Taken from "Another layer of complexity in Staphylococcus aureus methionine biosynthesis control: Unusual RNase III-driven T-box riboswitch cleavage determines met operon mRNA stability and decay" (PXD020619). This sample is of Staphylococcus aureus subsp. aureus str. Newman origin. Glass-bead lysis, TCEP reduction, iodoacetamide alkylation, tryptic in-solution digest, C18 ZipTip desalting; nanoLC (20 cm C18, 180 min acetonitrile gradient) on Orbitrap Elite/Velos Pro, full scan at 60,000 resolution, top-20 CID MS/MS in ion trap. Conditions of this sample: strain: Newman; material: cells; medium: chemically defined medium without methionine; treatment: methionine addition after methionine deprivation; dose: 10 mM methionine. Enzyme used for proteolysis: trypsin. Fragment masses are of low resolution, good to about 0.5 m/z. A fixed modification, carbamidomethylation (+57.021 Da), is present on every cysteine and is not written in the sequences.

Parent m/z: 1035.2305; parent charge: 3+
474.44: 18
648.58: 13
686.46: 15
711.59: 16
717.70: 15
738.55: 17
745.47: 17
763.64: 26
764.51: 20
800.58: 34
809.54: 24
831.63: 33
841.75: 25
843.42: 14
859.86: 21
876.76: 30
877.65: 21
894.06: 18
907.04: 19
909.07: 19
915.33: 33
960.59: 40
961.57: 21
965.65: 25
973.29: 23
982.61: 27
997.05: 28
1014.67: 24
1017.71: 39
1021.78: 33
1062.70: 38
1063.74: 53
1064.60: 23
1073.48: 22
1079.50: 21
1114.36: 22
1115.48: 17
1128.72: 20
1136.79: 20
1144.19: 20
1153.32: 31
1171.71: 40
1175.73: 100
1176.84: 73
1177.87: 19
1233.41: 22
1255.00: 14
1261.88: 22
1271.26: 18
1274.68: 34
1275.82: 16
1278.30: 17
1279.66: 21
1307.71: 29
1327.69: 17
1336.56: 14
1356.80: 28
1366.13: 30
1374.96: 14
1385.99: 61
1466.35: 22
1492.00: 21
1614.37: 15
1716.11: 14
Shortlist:
1. IIKENIQAALEYGAVDTVIDAIDTIVTSK 90%
Modified residues: none
Molecular formula: C138H231N33O47
Calculated mass: 3102.6700 Da
Precursor error: -0.1 ppm
Intensity explained: 32%
Bond coverage: 10 of 28
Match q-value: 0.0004
Protein: Ribitol-5-phosphate cytidylyltransferase 1 (tarI1, Q99WW8)
Residues: 121-149
Protein's organism: Staphylococcus aureus
What each peak is:
474.44	y9(2+)
648.58	y6
711.59	b6
745.47	y7-18
763.64	y7
859.86	y17(2+)
876.76	y8
877.65	y8+i
915.33	b17(2+)
1021.78	b19(2+)
1062.70	y10
1079.50	b20(2+)
1175.73	y11
1176.84	y11+i
1274.68	y12
1275.82	y12+i
1279.66	b24(2+)